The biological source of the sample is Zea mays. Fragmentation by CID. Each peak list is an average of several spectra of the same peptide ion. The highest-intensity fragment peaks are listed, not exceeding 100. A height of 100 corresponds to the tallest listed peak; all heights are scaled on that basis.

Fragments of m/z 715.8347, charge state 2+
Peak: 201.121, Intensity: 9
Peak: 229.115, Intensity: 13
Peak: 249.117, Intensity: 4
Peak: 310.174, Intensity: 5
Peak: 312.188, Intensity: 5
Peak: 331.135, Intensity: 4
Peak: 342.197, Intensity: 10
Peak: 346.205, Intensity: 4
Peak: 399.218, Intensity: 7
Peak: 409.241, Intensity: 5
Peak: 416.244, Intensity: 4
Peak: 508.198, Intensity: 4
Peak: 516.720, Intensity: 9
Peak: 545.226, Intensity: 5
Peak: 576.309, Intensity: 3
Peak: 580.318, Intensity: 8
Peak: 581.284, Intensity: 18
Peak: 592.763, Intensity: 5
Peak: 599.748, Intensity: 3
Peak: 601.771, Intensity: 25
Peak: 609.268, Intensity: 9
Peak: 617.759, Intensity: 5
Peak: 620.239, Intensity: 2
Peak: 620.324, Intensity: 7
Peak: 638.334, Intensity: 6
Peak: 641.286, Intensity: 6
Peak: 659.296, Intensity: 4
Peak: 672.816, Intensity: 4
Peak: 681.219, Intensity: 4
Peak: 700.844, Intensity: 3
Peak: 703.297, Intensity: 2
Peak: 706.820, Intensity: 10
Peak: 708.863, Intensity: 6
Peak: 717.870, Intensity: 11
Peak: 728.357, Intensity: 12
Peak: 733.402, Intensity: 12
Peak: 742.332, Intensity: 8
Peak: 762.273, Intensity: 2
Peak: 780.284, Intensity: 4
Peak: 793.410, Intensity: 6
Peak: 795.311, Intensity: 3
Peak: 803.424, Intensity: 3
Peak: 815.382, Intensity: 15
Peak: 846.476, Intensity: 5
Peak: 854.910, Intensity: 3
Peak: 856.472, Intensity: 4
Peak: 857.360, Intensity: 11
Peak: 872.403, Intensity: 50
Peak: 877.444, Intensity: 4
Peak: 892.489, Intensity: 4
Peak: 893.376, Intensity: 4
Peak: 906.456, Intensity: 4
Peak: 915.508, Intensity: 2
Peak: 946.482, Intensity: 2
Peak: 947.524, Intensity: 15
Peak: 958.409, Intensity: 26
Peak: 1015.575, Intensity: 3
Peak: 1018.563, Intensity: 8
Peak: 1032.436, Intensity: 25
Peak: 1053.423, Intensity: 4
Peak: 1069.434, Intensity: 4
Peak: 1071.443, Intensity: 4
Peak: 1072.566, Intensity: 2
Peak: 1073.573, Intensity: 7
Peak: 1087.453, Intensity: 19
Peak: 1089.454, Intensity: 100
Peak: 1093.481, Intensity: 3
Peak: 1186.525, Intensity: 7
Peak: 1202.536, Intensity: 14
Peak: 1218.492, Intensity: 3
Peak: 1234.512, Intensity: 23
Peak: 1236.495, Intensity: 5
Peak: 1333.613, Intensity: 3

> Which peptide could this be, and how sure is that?
1. DLIGC(cam)GSFGDVYK: 99%

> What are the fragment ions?
201.121 [a2]; 229.115 [b2]; 310.174 [y2]; 331.135 [internal IGC(cam)]; 342.197 [b3]; 399.218 [b4]; 409.241 [y3]; 516.720 [y9++]; 545.226 [y10++]; 581.284 [y5]; 592.763 [y11-H2O++]; 601.771 [y11++]; 703.297 [b7]; 706.820 [p-H2O++]; 728.357 [y6]; 815.382 [y7]; 872.403 [y8]; 1032.436 [y9]; 1071.443 [y10-H2O]; 1089.454 [y10]; 1202.536 [y11]

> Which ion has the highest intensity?
That peak, m/z 1089.454, is y10: the last 10 residues (GCGSFGDVYK), charge 1+.